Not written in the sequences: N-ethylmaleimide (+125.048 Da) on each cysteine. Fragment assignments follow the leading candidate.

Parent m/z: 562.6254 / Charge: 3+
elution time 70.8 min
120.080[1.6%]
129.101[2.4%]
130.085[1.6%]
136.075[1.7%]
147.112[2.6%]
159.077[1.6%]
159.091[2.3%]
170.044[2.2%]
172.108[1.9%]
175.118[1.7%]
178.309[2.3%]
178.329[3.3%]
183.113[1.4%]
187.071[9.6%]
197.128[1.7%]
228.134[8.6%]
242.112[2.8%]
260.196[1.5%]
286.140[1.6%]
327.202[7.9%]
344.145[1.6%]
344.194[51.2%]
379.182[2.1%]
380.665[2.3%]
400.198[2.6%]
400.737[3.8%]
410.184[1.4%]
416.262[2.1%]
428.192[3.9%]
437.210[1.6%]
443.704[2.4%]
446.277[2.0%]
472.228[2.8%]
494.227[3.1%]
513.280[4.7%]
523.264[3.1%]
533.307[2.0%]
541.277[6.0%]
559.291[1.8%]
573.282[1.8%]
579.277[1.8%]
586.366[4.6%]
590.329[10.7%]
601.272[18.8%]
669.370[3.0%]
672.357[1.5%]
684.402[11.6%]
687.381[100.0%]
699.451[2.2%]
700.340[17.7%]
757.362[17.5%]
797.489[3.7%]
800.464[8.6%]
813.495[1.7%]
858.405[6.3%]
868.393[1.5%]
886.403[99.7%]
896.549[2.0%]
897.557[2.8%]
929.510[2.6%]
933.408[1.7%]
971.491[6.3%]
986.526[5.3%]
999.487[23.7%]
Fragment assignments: y1-18 129.101, y1-17 130.085, y1 147.112, GE-28 internal 159.077, immonium W 159.091, GE internal 187.071, PGS internal 242.112, y2 260.196, EVG internal 286.140, y6^2 344.194, b6^2 379.182, y7^2 400.737, PGSW internal 428.192, b7^2 443.704, y3 446.277, b3 472.228, y4 533.307, PGSWL internal 541.277, y5 590.329, b4 601.272, y6-18 669.370, y6 687.381, b5 700.340, b6 757.362, y7 800.464, a7 858.405, b7-18 868.393, b7 886.403, y8 929.510, a8 971.491, y9 986.526, b8 999.487
Sequence: RWEEVGELPGSWLK (0.99)
Formula: C78H116N20O22
Calculated mass: 1684.8573 Da
Explained intensity: 82%
Protein match: Proteophosphoglycan ppg4 (FGENESH: predicted gene_1.732, A0A0K3CCI4)
Protein positions: 886-899
Organism: Rhodotorula toruloides
Observed mass: 1684.854 Da
Residues the ladder does not order: R1-E3

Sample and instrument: Species in the dataset: Yarrowia lipolytica and Rhodotorula toruloides. Experimental condition: strain: IFO0880; material: cells; method: label-free data-dependent acquisition, Orbitrap Fusion Lumos. For digestion, trypsin was used. Fragmentation by HCD.